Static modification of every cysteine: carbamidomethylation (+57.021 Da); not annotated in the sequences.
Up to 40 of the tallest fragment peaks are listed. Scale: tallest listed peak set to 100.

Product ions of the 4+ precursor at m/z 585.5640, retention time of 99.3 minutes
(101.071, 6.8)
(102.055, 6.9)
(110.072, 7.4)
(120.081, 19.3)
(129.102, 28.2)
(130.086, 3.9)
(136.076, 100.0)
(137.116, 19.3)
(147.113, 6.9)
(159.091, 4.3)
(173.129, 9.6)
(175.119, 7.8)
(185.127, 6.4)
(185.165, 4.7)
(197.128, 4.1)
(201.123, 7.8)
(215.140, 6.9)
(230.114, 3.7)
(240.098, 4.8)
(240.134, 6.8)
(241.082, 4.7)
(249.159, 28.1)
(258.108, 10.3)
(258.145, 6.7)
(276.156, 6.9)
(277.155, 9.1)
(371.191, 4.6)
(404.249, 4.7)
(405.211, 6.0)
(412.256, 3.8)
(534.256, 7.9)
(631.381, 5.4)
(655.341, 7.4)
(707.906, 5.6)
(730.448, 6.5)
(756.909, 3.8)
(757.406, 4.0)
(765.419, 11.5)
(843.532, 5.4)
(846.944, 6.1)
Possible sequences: {"YLQEIYN[Deamidated]SNNQKIVNLKEK": 0.85, "YLQEIYNSNN[Deamidated]QKIVNLKEK": 0.05, "YLQEIYNSN[Deamidated]NQKIVNLKEK": 0.05}
Mods: deamidation on N7 | Formula: C104H167N27O34 | Error: +4.3 ppm | Bonds covered: 12 of 18 | Source protein: Fibrinogen gamma chain (FGG, P02679) | Position in protein: 135-153 | Species: Homo sapiens | Order not shown by the fragments: Y1-L2, S8-K12, N15-L16
Peak identities (first sequence):
(101.071, 6.8) imm(Q)
(102.055, 6.9) imm(E)
(110.072, 7.4) ?
(120.081, 19.3) ?
(129.102, 28.2) y1-H2O
(130.086, 3.9) y1-NH3
(136.076, 100.0) imm(Y)
(137.116, 19.3) ?
(147.113, 6.9) y1
(159.091, 4.3) ?
(173.129, 9.6) ?
(175.119, 7.8) ?
(185.127, 6.4) ?
(185.165, 4.7) ?
(197.128, 4.1) ?
(201.123, 7.8) ?
(215.140, 6.9) ?
(230.114, 3.7) internal QE-CO
(240.098, 4.8) internal QE-H2O
(240.134, 6.8) ?
(241.082, 4.7) ?
(249.159, 28.1) a2
(258.108, 10.3) internal QE
(258.145, 6.7) y2-H2O
(276.156, 6.9) y2
(277.155, 9.1) b2
(371.191, 4.6) internal LQE
(404.249, 4.7) y3
(405.211, 6.0) b3
(412.256, 3.8) ?
(534.256, 7.9) b4
(631.381, 5.4) y5
(655.341, 7.4) ?
(707.906, 5.6) y12 2+
(730.448, 6.5) y6
(756.909, 3.8) y13-NH3 2+
(757.406, 4.0) y13-NH3 2+ iso1
(765.419, 11.5) y13 2+
(843.532, 5.4) y7
(846.944, 6.1) y14 2+

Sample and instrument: The sample is from Homo sapiens. Recorded for this sample: material: breast tumour tissue (FFPE) spiked with super-SILAC mix. Digestion: trypsin. Fragmentation was carried out by HCD.